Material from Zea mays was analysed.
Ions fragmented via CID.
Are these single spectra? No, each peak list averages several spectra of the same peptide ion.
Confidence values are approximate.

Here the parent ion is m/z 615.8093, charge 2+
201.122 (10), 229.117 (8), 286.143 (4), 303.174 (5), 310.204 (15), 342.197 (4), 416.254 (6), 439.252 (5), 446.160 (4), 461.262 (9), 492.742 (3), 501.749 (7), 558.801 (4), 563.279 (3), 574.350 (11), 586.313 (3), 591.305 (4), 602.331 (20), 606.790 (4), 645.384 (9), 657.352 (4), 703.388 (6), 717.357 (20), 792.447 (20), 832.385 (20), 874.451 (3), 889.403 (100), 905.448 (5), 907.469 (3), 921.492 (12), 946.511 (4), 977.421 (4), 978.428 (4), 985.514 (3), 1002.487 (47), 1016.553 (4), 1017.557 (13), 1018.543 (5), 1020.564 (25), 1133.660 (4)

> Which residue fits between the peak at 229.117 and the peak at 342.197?
With a residue mass of 113.084, leucine or isoleucine (L/I) matches the gap of 113.080.

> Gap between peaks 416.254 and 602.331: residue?
The step is 186.077; tryptophan (W) has residue mass 186.079 and matches it.

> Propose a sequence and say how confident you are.
DLLGDDWIQR
P(correct): 99%

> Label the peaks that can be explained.
889.403 y7
1002.487 y8
602.331 y4
717.357 y5
832.385 y6
201.122 a2
229.117 b2
501.749 y8++
416.254 y3
303.174 y2
606.790 parent-H2O++
286.143 y2-NH3
342.197 b3
492.742 y8-H2O++